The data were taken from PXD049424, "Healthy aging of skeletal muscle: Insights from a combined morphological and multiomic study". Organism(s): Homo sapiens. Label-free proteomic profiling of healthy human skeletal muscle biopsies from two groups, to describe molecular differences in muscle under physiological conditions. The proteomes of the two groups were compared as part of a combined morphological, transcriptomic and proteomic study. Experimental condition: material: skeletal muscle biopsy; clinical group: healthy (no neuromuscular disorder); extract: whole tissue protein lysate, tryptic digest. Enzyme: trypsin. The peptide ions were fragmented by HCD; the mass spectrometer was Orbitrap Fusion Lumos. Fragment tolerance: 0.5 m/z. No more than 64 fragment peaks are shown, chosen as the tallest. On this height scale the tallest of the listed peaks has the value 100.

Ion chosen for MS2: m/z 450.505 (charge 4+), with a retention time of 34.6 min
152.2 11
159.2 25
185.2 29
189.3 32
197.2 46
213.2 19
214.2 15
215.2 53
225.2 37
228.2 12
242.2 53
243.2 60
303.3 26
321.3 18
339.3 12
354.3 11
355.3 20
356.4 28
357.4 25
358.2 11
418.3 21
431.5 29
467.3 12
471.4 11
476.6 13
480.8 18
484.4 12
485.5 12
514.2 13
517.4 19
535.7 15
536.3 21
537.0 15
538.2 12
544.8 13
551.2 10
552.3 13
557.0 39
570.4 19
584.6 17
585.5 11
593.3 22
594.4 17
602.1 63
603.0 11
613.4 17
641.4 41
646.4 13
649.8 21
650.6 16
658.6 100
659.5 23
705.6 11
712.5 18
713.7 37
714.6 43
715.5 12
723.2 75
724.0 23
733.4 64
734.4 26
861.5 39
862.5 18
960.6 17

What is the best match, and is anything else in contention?
IQLELNQVKSEVDRK 99%

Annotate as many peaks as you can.
152.2	y2(2+)
225.2	b2-NH3
242.2	b2
303.3	y2
355.3	b3
418.3	y3
431.5	y7(2+)
467.3	b4-NH3
480.8	y8(2+)
484.4	b4
517.4	y4
544.8	y9(2+)
602.1	y10(2+)
646.4	y5
658.6	y11(2+)
723.2	y12(2+)
733.4	y6
734.4	y6 iso1
861.5	y7
862.5	y7 iso1
960.6	y8

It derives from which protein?
Myosin-2 (MYH2, Q9UKX2), residues 1567 to 1581 (shared; other genes: 2).

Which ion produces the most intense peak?
m/z 658.6: y11(2+), the last 11 residues (LNQVKSEVDRK), charge 2+.

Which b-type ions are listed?
b2, b3 and b4.

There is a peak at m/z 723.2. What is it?
m/z 723.2 is assigned as y12(2+), that is, the last 12 residues (ELNQVKSEVDRK), charge 2+.